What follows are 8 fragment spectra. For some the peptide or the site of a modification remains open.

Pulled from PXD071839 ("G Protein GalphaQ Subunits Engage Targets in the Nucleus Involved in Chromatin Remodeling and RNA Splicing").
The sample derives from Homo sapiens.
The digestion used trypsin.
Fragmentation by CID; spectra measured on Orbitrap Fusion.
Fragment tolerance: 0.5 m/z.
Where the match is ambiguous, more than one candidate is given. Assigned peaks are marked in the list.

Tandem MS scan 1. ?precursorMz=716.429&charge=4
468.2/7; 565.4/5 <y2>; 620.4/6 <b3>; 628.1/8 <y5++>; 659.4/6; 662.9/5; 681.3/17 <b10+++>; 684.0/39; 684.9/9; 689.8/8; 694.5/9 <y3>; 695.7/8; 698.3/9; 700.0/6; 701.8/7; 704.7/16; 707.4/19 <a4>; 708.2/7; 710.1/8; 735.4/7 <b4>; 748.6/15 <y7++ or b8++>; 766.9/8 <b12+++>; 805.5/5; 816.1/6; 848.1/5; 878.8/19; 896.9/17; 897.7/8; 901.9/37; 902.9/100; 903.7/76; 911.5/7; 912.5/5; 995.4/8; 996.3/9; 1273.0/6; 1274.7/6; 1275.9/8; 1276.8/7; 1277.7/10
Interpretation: (tmtpro)-LSDDK(tmtpro)EAQLK(tmtpro)QENK(tmtpro) [likely, 80%]

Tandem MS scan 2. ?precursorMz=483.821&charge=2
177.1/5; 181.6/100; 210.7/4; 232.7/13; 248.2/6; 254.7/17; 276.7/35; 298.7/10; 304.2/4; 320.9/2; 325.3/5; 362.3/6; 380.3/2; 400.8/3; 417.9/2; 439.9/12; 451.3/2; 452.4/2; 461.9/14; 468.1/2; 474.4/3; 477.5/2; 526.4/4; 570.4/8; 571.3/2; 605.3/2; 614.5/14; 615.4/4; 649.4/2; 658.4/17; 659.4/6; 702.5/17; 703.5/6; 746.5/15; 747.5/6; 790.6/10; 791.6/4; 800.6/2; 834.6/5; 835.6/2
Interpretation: not identified

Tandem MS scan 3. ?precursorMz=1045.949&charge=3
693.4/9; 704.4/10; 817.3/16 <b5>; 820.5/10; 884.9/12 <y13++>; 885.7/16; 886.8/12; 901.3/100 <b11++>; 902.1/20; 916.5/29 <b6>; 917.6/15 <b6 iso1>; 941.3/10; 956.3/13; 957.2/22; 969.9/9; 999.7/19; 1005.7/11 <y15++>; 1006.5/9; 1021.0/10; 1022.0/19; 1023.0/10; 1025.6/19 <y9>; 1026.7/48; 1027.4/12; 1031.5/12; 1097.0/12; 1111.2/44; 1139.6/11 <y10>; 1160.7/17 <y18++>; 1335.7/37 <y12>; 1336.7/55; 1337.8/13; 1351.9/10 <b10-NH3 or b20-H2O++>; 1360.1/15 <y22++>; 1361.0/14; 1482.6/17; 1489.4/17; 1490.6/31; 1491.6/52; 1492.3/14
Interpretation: (tmtpro)-IAAQEVPIEIK(tmtpro)PVNPSPLSQLQR [very likely, 90%]
Chemical formula: C129[13C]14H241N33[15N]4O40 | Calculated monoisotopic mass: 3134.8313 Da

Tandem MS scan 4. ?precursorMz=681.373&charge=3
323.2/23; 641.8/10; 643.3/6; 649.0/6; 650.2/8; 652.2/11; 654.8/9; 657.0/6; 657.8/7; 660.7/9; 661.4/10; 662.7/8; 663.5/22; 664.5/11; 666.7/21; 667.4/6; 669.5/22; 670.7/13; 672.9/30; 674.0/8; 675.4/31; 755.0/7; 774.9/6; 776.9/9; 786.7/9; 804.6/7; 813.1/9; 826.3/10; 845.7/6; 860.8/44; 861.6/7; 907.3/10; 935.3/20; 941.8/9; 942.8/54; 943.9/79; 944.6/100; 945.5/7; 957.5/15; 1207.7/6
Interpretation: unassigned

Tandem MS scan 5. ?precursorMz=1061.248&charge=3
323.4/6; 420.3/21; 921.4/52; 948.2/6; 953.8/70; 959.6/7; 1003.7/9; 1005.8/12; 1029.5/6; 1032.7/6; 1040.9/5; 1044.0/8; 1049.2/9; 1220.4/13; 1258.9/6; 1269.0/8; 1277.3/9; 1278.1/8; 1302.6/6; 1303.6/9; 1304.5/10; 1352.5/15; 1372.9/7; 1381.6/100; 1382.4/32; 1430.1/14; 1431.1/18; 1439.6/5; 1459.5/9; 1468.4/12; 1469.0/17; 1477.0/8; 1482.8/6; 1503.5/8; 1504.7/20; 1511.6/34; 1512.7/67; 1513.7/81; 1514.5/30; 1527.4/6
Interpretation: no peptide assigned

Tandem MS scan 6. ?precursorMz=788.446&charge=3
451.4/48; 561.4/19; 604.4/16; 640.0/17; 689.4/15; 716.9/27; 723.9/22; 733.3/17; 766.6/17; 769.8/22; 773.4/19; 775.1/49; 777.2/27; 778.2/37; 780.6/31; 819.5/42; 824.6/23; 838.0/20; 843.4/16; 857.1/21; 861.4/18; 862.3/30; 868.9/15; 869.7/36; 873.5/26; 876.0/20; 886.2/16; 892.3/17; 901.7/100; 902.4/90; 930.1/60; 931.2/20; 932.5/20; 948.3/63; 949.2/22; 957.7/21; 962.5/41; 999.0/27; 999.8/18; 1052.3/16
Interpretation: unassigned

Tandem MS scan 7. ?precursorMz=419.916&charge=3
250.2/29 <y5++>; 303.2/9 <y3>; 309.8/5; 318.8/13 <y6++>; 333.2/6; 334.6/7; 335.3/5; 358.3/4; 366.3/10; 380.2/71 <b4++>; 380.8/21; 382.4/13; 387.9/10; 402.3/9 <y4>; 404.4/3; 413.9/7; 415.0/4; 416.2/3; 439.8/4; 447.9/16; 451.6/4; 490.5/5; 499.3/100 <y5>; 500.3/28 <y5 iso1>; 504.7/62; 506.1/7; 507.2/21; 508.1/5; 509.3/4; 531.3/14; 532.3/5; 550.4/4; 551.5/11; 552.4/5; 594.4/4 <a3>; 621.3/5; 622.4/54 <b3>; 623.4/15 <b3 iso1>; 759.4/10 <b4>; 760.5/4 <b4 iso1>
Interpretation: (tmtpro)-FGIHPVAGR [likely, 80%]

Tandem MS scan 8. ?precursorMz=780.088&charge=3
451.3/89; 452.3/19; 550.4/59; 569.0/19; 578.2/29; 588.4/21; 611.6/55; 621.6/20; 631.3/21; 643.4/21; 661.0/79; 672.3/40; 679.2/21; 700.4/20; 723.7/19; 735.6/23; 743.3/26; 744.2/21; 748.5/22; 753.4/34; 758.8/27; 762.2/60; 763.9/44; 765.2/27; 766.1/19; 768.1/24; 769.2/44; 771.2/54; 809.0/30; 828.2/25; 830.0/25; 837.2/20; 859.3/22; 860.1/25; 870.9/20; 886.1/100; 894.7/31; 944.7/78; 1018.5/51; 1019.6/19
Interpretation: no confident match